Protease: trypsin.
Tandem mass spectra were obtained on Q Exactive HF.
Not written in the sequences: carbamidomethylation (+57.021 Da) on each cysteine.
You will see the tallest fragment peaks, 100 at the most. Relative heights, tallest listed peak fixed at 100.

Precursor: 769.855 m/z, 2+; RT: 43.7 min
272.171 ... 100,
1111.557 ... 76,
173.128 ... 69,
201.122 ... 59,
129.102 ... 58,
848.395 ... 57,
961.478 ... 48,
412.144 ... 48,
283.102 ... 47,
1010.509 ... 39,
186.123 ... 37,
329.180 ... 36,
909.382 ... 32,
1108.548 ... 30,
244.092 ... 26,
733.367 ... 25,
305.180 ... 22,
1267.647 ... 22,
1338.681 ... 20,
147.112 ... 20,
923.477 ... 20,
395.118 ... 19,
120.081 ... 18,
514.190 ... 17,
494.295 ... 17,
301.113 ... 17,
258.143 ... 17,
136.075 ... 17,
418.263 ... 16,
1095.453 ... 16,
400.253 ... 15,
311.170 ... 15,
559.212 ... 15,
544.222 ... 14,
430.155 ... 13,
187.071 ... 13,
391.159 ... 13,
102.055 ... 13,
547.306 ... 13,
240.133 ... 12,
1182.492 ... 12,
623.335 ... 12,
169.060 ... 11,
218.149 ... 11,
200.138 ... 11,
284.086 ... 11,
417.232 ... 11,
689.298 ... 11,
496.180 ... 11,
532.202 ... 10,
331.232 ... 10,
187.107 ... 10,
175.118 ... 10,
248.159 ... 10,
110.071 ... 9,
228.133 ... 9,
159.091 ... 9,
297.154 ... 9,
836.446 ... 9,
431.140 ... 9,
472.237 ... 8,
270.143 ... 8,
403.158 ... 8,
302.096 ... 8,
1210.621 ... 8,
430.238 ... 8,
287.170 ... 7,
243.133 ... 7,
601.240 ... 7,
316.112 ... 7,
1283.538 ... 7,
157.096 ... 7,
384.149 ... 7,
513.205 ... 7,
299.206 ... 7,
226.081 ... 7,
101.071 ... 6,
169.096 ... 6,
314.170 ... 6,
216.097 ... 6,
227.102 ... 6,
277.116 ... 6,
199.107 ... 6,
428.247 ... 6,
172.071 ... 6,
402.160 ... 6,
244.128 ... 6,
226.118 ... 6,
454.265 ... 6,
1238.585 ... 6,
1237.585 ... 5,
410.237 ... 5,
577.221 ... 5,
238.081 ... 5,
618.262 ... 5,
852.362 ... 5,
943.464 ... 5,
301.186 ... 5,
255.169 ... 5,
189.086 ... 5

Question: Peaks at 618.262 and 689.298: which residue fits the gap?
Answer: The spacing comes out at 71.036. That corresponds to alanine (A), residue mass 71.037.

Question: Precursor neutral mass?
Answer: By the relation M = (m/z − 1.00728) × 2, M is 1537.695 Da.

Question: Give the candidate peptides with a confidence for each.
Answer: VGVTSWGYACADPR
Conf.: near certain

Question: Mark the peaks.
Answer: {"175.118": "y1+", "272.171": "y2+", "618.262": "y5+", "689.298": "y6+", "852.362": "y7+", "909.382": "y8+", "1095.453": "y9+", "1182.492": "y10+", "1283.538": "y11+", "157.096": "b2+", "601.240": "y5-NH3+", "129.102": "a2+", "136.075": "imm(Y)", "159.091": "imm(W)"}

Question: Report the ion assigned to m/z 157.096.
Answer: The identity of the m/z 157.096 peak is b2+: the first 2 residues (VG), charge 1+.

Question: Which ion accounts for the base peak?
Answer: It is y2+ at m/z 272.171: the last 2 residues (PR), charge 1+.